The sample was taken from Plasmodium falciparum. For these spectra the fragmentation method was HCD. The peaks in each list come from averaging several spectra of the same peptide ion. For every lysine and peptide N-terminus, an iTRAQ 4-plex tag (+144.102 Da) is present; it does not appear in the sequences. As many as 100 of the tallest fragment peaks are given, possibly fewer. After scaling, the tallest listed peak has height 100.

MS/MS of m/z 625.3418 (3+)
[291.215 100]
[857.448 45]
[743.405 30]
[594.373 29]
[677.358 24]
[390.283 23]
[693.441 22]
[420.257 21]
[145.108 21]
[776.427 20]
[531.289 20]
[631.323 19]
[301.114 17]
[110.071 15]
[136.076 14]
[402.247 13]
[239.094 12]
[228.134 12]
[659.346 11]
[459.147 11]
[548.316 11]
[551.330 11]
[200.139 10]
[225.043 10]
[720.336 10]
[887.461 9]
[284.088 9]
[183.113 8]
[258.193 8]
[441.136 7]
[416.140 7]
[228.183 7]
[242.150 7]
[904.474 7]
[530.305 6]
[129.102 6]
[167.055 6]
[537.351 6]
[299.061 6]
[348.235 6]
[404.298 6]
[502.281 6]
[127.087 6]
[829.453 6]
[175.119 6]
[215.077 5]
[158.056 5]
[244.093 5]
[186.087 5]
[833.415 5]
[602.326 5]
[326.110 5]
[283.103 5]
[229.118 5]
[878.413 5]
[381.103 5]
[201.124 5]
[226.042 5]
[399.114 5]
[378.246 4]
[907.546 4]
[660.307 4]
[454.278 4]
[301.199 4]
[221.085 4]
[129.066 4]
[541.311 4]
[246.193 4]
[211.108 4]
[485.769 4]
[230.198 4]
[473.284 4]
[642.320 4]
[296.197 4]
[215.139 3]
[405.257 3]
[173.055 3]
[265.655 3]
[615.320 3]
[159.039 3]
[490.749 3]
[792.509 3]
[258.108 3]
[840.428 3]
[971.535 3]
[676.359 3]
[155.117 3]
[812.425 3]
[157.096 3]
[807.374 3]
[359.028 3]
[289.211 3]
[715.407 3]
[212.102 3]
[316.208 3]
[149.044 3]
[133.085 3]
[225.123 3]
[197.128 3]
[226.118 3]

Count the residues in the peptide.
Peptide length = 13 residues.

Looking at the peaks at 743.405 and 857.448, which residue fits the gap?
The observed gap, 114.043, agrees with the residue mass of asparagine (N), 114.043.

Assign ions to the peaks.
291.215 = y1, 420.257 = y2, 548.316 = y3, 677.358 = y4, 776.427 = y5, 258.193 = b1, 743.405 = b5, 857.448 = b6, 402.247 = y2-H2O, 530.305 = y3-H2O, 531.289 = y3-NH3, 265.655 = y3-H2O²⁺, 659.346 = y4-H2O, 887.461 = y6-NH3, 840.428 = b6-NH3, 230.198 = a1, 473.284 = a3, 715.407 = a5, 829.453 = a6, 145.108 = tag ion

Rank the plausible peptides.
* INEELNIQVEQEK	0.99

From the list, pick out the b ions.
b1, b5 and b6.

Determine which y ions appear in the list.
y1, y2, y3, y4 and y5.